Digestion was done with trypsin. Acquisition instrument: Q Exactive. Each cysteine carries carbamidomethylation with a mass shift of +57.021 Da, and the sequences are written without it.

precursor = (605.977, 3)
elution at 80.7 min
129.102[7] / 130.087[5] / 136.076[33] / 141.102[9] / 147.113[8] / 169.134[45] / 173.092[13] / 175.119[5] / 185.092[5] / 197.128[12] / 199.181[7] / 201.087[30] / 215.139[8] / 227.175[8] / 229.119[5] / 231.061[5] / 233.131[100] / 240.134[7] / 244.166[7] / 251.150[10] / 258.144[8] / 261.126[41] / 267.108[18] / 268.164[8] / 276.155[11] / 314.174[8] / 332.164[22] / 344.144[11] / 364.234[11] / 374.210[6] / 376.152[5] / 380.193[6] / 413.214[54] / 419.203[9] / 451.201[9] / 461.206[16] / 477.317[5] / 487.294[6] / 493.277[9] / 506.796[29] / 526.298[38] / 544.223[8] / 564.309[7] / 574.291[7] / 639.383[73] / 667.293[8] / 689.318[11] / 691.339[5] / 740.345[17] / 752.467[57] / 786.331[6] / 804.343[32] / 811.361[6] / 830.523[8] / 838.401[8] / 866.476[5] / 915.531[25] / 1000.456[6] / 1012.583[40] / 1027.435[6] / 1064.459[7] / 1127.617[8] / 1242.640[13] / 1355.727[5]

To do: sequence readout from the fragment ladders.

In neutral form, the 3+ precursor at m/z 605.977 has a mass of 1814.909 Da.

The y ladder begins at 19.018 (water plus a proton) and is read from the C-terminus:
y1 147.113: +128.095 = K
y2 276.155: +129.042 = E
y3 413.214: +137.059 = H
y4 526.298: +113.084 = L/I
y5 639.383: +113.085 = L/I
y6 752.467: +113.084 = L/I
y7 915.531: +163.064 = Y
y8 1012.583: +97.052 = P
y9 1127.617: +115.034 = D
y10 1242.640: +115.023 = D
y11 1355.727: +113.087 = L/I
MH+ exceeds the last y ion by 460.19, corresponding to an unassigned stretch

Beginning at a proton (1.007), read the b ions from the N-terminus:
b2 261.126: +260.119 = a gap that could be L/I + M(+15.99), or P + Y
b3 332.164: +71.038 = A
b4 461.206: +129.042 = E
b5 574.291: +113.085 = L/I
b6 689.318: +115.027 = D
b7 804.343: +115.025 = D
b9 1064.459: +260.116 = a gap that could be L/I + M(+15.99), or P + Y

What the steps support is <gap 260.119>AELDDPYLLLHEK; they leave the rest open. Each L may be isoleucine.

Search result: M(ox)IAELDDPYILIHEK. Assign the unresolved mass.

260.119 = M(ox)I (calculated 260.119)
The whole peptide comes to 1814.912 Da, against 1814.909 measured.

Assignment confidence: near certain
Peak annotations:
129.102,y1-H2O
130.087,y1-NH3
136.076,immonium Y
147.113,y1
173.092,internal AE-CO
197.128,b2-CH4SO
199.181,internal IL-CO
201.087,internal AE
227.175,internal IL
229.119,internal LD
231.061,internal DD
233.131,a2
251.150,internal IH
258.144,y2-H2O
261.126,b2
267.108,internal HE
268.164,b3-CH4SO
276.155,y2
314.174,internal IAE
332.164,b3
344.144,internal LDD
364.234,internal LIH
374.210,internal PYI
376.152,internal DPY
380.193,internal IHE
413.214,y3
461.206,b4
477.317,internal ILIH
487.294,internal PYIL
493.277,internal LIHE
506.796,y8^2
526.298,y4
564.309,y9^2
574.291,b5
639.383,y5
689.318,b6
740.345,b7-CH4SO
752.467,y6
786.331,b7-H2O
804.343,b7
915.531,y7
1000.456,b9-CH4SO
1012.583,y8
1064.459,b9
1127.617,y9
1242.640,y10
1355.727,y11